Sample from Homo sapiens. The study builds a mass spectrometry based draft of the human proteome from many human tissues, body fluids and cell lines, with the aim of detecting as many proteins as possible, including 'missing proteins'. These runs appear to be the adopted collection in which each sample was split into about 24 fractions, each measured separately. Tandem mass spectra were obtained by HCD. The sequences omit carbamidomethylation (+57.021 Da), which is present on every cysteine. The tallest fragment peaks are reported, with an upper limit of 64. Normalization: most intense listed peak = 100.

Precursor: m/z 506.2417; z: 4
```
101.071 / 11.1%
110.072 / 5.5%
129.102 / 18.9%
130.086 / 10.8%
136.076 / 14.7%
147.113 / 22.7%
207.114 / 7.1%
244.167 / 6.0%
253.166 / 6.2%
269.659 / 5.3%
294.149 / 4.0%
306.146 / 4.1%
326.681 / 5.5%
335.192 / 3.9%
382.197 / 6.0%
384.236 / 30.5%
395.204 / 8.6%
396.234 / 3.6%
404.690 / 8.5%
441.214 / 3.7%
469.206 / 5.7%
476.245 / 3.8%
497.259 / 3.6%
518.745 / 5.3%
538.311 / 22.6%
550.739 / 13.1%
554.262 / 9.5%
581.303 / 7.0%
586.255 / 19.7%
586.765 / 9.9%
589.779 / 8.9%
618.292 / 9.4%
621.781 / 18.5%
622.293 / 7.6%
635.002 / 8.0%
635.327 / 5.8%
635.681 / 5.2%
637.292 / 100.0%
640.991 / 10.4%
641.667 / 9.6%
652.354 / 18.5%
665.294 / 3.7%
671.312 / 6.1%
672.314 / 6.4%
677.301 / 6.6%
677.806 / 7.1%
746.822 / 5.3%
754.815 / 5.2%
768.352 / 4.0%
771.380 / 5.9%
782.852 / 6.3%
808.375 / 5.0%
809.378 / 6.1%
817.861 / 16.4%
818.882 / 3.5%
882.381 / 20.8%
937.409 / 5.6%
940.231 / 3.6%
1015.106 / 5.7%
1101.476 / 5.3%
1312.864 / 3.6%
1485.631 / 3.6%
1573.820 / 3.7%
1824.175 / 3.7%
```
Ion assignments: 147.113 [y1], 294.149 [y2], 671.312 [y5], 808.375 [y6], 404.690 [y6^2], 937.409 [y7], 469.206 [y7^2], 550.739 [y8^2], 586.255 [y9^2], 621.781 [y10^2], 384.236 [b3], 538.311 [b5], 269.659 [b5^2], 652.354 [b6], 326.681 [b6^2], 129.102 [y1-H2O], 130.086 [y1-NH3], 518.745 [y8-CH4SO^2], 554.262 [y9-CH4SO^2], 589.779 [y10-CH4SO^2], 677.301 [y11-NH3^2], 253.166 [b2-NH3], 635.327 [b6-NH3], 382.197 [b7-NH3^2], 306.146 [internal-AAY], 101.071 [Q immonium], 110.072 [H immonium], 136.076 [Y immonium], 677.806 [y11-NH3^2 M+1]
Putative peptide: LRNPGNQAAYEHFETM[Oxidation]K (prob. 0.99)
Modifications: oxidation on M16; Calculated mass: 2020.9425 Da; Error: -2.4 ppm; Protein match: Vinculin (VCL, P18206); Location: 683-699; Taxon: Homo sapiens; Neutral mass: 2020.938 Da; Residues the ladder does not order: L1-N3, P4-G5, F13-T15